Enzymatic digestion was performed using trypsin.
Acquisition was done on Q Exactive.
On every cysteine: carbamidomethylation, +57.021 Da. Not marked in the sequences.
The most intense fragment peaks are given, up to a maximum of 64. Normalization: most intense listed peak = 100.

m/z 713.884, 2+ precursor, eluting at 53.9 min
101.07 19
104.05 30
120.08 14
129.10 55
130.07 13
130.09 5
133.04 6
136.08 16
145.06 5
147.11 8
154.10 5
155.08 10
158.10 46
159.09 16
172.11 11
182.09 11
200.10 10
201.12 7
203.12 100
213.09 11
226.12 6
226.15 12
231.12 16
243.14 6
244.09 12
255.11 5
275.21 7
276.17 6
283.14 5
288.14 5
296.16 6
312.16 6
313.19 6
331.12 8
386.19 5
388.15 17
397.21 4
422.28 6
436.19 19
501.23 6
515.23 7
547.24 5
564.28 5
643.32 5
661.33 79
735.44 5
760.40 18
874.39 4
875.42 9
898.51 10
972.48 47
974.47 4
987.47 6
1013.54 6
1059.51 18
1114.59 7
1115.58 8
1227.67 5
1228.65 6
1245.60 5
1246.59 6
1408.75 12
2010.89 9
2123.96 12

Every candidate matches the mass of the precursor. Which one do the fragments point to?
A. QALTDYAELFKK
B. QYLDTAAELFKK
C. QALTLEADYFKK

The answer is A. The number of matched b and y ions is 10 for A, 4 for B and 8 for C.

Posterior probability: 99%
Fragment assignments: 120.08 -> F immonium, 129.10 -> y1-H2O, 130.09 -> y1-NH3, 136.08 -> Y immonium, 147.11 -> y1, 172.11 -> a2, 182.09 -> b2-H2O, 200.10 -> b2, 275.21 -> y2, 296.16 -> b3-NH3, 313.19 -> b3, 397.21 -> b4-NH3, 422.28 -> y3, 735.44 -> y6, 874.39 -> b8-H2O, 898.51 -> y7, 987.47 -> b9-H2O, 1013.54 -> y8, 1114.59 -> y9, 1227.67 -> y10